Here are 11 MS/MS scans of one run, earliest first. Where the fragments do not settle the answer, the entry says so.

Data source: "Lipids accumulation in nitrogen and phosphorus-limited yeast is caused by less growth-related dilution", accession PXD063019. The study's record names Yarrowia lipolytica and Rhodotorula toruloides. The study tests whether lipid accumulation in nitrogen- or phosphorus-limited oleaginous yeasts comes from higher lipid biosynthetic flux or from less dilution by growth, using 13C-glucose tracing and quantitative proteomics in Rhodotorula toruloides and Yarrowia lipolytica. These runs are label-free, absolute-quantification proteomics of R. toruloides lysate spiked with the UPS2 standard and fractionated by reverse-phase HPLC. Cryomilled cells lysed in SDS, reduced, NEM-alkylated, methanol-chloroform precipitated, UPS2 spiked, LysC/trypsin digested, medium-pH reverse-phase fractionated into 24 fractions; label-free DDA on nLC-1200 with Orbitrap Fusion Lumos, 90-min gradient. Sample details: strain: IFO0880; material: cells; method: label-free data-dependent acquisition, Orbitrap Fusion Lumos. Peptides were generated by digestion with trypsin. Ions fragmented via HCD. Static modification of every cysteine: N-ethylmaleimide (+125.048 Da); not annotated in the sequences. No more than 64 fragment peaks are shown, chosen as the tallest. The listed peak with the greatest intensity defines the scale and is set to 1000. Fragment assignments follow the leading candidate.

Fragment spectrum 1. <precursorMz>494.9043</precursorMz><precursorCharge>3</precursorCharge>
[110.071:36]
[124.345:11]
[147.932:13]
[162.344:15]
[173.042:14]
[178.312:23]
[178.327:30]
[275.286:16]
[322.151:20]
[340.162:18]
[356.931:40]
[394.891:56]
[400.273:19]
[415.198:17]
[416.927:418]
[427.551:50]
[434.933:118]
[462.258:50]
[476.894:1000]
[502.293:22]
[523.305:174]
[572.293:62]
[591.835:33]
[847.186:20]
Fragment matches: nothing assigned
Putative peptide: not identified

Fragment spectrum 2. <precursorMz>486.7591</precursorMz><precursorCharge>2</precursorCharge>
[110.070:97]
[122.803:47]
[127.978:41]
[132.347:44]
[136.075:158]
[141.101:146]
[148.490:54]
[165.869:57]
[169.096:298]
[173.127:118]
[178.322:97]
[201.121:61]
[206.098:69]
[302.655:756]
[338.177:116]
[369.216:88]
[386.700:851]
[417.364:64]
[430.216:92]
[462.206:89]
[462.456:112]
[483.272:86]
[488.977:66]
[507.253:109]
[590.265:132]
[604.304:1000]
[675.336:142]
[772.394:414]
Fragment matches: nothing assigned
Putative peptide: unknown

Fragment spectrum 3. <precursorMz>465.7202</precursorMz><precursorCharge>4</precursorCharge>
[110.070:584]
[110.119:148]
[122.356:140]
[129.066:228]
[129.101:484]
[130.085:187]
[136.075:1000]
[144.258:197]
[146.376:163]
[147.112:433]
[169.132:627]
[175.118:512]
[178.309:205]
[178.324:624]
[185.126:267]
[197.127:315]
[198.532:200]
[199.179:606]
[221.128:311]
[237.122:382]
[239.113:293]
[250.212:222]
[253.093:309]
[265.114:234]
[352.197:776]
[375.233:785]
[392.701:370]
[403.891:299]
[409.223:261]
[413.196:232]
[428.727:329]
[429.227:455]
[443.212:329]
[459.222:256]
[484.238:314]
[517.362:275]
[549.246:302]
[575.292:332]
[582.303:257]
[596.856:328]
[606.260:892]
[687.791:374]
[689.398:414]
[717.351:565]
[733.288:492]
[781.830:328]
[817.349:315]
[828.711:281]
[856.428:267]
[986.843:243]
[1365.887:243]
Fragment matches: nothing assigned
Putative peptide: unassigned

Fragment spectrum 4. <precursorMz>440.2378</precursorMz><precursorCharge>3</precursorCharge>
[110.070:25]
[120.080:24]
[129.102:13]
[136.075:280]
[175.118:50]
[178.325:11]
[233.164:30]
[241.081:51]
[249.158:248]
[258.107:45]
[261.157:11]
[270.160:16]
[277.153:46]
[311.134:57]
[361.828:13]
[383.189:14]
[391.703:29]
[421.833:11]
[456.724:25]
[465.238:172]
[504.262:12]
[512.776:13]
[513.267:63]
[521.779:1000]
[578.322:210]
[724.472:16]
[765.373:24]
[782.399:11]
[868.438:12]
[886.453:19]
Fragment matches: 175.118: y1, 270.160: y4++, 782.399: y6, 391.703: y6++, 465.238: y7++, 521.779: y8++, 578.322: y9++, 277.153: b2, 765.373: y6-NH3, 383.189: y6-NH3++, 456.724: y7-NH3++, 512.776: y8-H2O++, 513.267: y8-NH3++, 249.158: a2, 233.164: LF-CO internal, 261.157: LF internal, 110.070: imm(H), 120.080: imm(F), 136.075: imm(Y)
Putative peptide: YILFNEAHRR (prob. 0.98)

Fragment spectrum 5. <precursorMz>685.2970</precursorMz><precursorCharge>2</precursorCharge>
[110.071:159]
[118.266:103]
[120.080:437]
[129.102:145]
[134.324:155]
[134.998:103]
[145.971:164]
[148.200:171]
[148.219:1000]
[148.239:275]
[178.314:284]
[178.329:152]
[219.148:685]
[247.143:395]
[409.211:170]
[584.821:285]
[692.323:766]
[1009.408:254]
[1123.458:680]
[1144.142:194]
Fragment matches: 409.211: y3, 692.323: y6, 1009.408: y9, 1123.458: y10, 247.143: b2, 129.102: y1-H2O, 219.148: a2, 120.080: imm(F)
Putative peptide: FVNSDDPGEFDK (prob. 0.90)

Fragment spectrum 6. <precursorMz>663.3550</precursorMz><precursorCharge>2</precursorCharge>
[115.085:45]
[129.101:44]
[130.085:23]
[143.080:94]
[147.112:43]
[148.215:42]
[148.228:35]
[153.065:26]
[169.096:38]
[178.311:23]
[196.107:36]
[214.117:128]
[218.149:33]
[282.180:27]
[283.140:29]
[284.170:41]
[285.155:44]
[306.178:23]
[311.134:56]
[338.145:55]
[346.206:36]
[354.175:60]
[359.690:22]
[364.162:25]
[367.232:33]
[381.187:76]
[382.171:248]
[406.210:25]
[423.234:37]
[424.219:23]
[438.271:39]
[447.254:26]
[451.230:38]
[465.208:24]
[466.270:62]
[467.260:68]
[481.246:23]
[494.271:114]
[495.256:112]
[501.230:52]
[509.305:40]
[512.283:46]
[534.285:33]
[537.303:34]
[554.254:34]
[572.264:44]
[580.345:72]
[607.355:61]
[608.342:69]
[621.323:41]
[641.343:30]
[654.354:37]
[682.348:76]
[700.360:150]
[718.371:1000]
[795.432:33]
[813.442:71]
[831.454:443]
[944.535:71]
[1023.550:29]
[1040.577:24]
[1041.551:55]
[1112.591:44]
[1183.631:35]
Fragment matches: nothing assigned
Putative peptide: unidentified

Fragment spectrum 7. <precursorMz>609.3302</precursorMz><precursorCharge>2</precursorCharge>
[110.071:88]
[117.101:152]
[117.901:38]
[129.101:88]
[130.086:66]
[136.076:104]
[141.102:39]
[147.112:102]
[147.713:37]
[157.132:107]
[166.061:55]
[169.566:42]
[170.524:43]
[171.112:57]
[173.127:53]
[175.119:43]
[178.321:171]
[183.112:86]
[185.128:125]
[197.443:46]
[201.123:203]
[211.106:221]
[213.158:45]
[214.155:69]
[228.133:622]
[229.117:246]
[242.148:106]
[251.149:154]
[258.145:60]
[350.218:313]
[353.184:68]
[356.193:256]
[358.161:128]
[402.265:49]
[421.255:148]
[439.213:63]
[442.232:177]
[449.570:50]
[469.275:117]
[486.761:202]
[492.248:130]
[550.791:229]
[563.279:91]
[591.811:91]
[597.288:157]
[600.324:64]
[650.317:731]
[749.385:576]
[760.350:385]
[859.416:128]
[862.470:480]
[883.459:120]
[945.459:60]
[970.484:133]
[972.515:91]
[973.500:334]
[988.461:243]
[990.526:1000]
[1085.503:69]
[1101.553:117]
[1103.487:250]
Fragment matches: nothing assigned
Putative peptide: unidentified

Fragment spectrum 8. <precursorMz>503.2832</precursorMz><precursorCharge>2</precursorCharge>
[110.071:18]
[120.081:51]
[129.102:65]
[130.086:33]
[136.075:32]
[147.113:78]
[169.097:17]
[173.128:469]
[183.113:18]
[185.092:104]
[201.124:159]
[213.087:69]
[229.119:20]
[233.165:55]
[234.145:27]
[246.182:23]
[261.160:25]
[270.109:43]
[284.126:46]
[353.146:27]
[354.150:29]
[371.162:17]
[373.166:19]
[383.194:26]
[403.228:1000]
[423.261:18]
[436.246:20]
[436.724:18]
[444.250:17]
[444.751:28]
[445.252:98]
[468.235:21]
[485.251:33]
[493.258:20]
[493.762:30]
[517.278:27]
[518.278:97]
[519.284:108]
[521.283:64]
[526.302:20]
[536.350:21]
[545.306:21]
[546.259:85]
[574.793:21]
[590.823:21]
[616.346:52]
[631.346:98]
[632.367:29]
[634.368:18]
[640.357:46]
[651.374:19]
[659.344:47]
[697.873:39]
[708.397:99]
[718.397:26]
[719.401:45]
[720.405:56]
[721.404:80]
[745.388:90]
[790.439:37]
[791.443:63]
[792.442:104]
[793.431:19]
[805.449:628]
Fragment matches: 147.113: y1, 423.261: y3, 536.350: y4, 651.374: y5, 708.397: y6, 805.449: y7, 403.228: y7++, 201.124: b2, 129.102: y1-H2O, 130.086: y1-NH3, 444.250: y8-NH3++, 183.113: b2-H2O, 173.128: a2, 229.119: DL internal, 270.109: PGD internal, 383.194: PGDL internal, 546.259: PGDLY internal, 659.344: PGDLYI internal, 136.075: imm(Y)
Putative peptide: TVPGDLYIK (prob. 0.95)

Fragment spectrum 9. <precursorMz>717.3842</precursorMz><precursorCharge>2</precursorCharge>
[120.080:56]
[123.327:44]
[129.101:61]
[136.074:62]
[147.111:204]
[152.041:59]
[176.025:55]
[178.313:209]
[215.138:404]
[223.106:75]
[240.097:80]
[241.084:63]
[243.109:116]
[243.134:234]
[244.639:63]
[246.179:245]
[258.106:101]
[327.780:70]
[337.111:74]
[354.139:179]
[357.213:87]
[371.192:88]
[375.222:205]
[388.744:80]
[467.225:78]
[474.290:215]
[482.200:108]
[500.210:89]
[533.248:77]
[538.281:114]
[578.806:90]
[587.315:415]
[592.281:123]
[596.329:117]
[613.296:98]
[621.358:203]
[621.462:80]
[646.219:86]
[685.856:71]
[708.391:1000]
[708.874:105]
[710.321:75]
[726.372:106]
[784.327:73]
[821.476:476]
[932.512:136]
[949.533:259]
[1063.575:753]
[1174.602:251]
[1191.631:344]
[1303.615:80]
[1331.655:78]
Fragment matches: 147.111: y1, 246.179: y2, 375.222: y3, 474.290: y4, 621.358: y5, 708.391: y6, 821.476: y7, 949.533: y8, 1063.575: y9, 1191.631: y10, 243.134: b2, 371.192: b3, 613.296: b5, 726.372: b6, 129.101: y1-H2O, 357.213: y3-H2O, 932.512: y8-NH3, 1174.602: y10-NH3, 587.315: y10-H2O++, 467.225: b4-H2O, 215.138: a2, 708.874: prec-NH3++, 240.097: EQ-H2O internal, 243.109: QN internal, 258.106: EQ internal, 500.210: EQNQ internal, 120.080: imm(F)
Putative peptide: IEQNQISFVEVK (prob. 0.99)

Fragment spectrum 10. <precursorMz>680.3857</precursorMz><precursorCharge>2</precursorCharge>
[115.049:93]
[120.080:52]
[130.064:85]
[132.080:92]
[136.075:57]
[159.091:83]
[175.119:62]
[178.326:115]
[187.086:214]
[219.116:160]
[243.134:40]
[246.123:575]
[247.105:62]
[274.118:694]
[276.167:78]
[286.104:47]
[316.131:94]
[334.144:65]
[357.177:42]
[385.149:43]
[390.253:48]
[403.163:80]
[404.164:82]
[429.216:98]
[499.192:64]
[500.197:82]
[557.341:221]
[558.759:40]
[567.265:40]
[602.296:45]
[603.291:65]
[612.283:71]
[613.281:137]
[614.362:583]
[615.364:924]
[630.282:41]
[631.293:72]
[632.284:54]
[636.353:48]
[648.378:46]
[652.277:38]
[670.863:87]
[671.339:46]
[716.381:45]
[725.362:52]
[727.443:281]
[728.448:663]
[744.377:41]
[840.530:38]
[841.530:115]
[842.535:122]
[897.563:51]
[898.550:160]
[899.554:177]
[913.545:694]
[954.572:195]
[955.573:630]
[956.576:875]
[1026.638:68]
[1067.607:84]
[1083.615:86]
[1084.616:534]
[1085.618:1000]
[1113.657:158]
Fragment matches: 175.119: y1, 276.167: y2, 913.545: y8, 1026.638: y9, 1113.657: y10, 557.341: y10++, 334.144: b3, 1084.616: b10, 316.131: b3-H2O, 429.216: b4-H2O, 219.116: a2
Putative peptide: M(+15.99)VSIPLTNVITR (prob. 0.60)
Likely interfering peptide: SWEGGLLGPALTR (2+, m/z 678.87): 274.118: b2, 403.163: b3, 614.362: y6, 727.443: y7, 840.530: y8, 954.572: y10, 1083.615: y11

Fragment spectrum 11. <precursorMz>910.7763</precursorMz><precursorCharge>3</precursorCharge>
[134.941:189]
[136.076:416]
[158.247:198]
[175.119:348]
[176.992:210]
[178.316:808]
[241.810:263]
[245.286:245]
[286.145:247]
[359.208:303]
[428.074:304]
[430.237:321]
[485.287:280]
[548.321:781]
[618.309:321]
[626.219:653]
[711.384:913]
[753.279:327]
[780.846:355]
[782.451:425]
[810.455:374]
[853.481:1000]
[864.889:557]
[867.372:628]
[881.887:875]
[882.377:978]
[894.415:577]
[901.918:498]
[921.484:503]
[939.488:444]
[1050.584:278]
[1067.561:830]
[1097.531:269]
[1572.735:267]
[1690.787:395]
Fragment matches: 175.119: y1, 359.208: y3, 430.237: y4, 618.309: y6, 894.415: y8, 485.287: b5, 782.451: b8, 853.481: b9, 881.887: y16-H2O++, 882.377: y16-NH3++, 136.076: imm(Y)
Putative peptide: RGSIAPSIAPSTYYDGSIFEGMAPSR (prob. 0.90)